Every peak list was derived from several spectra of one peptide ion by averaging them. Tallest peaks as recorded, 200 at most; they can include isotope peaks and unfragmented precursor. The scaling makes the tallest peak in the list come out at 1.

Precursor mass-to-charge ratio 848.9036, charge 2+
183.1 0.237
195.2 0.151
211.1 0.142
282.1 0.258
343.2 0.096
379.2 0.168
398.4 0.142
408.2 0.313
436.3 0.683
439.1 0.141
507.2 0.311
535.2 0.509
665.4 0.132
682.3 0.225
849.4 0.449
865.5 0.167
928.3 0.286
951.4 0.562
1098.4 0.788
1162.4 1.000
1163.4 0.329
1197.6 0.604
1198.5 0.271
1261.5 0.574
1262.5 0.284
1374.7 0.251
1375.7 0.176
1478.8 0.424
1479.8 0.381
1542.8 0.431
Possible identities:
1. GPPALVFSFSQM(ox)EDR	90%
Matched intensity: 52%
Peak labels: 1162.4 = y9, 436.3 = b5, 1261.5 = y10, 535.2 = b6, 1542.8 = y13, 1163.4 = y9 isotope, 408.2 = a5, 507.2 = a6, 928.3 = y7, 1262.5 = y10 isotope, 1374.7 = y11, 682.3 = b7, 1375.7 = y11 isotope, 665.4 = b7-NH3

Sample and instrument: Material from Zea mays was analysed. The technique used to fragment the peptides was HCD. Fragment tolerance: 0.5 m/z.